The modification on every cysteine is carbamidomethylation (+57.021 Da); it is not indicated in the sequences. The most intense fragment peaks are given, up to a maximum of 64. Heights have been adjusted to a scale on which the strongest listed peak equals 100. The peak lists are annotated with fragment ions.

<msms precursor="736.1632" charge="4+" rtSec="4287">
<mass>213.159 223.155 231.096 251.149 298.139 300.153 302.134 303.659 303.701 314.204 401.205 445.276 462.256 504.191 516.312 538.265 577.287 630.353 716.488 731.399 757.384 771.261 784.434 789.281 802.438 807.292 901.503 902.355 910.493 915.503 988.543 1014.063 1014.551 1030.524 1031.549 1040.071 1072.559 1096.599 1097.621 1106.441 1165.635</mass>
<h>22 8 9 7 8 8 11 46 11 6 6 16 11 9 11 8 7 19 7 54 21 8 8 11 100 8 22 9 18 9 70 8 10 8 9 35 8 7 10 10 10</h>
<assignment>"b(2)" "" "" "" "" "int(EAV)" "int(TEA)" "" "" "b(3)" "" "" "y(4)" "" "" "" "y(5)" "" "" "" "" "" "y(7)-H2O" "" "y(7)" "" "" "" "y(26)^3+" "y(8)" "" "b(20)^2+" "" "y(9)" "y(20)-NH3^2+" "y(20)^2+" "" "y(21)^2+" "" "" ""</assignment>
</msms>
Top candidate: IVTEAVHIATTGRPGPVVIDLPKDVSEK
Posterior probability: 0.90
Mods: none
Molecular formula: C131H221N35O41
Error: -1.6 ppm
Bond coverage: 9 of 27
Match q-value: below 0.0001
From protein: Acetolactate synthase (IGS65_006660, A0AAX1K113)
Taxon: Streptococcus mutans
Measured neutral mass: 2940.624 Da
Stretches of unproven order: I1-V2, E4-H7, A9-I19, P22-K23, V25-K28
Likely also present: SGETEDSTIADISVATNAGQIK (3+, m/z 736.36): 445.28 -> y(4), 504.19 -> b(5), 516.31 -> y(5), 630.35 -> y(6), 731.40 -> y(7), 807.29 -> b(8), 901.50 -> y(9), 988.54 -> y(10), 1106.44 -> b(11)

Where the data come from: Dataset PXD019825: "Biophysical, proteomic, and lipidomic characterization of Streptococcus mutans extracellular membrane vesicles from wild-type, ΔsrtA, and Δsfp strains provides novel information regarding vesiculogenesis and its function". Sampled organism(s): Streptococcus mutans serotype C. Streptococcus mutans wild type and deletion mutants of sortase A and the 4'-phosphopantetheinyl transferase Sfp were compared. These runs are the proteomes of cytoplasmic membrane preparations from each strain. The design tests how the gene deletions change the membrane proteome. Sample conditions: material: cytoplasmic membrane; medium: Terleckyj defined medium; genotype: wild type. Peptides were generated by digestion with trypsin. The mass spectrometer used for acquisition was Q Exactive HF.